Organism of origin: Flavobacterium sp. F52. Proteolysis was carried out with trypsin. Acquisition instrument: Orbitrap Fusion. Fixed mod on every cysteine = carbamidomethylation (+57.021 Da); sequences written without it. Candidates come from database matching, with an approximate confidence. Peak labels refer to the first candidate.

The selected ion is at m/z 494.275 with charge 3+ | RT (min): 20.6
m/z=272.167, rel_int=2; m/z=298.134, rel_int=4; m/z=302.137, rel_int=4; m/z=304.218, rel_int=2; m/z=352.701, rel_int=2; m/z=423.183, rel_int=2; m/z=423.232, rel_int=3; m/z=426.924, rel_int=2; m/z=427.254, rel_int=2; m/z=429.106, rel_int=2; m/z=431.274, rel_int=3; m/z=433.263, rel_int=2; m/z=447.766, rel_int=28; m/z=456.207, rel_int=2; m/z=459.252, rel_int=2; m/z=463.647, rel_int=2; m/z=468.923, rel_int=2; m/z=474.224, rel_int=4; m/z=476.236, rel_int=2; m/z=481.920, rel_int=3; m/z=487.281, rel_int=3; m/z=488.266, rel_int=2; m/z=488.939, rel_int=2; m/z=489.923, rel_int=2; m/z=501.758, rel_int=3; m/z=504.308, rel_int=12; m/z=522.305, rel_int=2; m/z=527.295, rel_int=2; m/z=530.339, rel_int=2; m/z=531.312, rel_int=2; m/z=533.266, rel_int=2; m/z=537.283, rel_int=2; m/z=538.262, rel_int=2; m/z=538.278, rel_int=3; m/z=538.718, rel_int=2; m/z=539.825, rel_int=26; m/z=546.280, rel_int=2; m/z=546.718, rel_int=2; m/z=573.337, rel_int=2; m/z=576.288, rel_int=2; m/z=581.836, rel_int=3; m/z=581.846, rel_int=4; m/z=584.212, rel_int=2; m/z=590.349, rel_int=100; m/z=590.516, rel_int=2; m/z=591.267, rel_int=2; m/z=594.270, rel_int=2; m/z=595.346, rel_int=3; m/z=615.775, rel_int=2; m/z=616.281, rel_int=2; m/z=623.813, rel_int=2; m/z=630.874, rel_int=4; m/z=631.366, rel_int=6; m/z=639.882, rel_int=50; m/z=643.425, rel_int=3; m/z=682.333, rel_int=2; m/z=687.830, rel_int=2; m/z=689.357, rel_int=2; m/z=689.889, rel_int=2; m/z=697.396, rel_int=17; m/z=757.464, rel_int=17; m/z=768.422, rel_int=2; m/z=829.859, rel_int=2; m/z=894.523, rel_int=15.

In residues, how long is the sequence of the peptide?
Peptide length = 13 residues.

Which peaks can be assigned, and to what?
590.349 y10^2; 639.882 y11^2; 447.766 y7^2; 539.825 y9^2; 697.396 y12^2; 757.464 y6; 894.523 y7; 504.308 y8^2; 631.366 y11-NH3^2; 302.137 b3; 474.224 b5; 630.874 y11-H2O^2; 643.425 y5; 431.274 y3; 581.836 y10-NH3^2; 423.232 int TAIH; 530.339 y4; 456.207 b5-H2O; 426.924 y11^3; 531.312 y9-NH3^2

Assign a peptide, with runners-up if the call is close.
SDVTAIHNLVQKR (prob. 99%)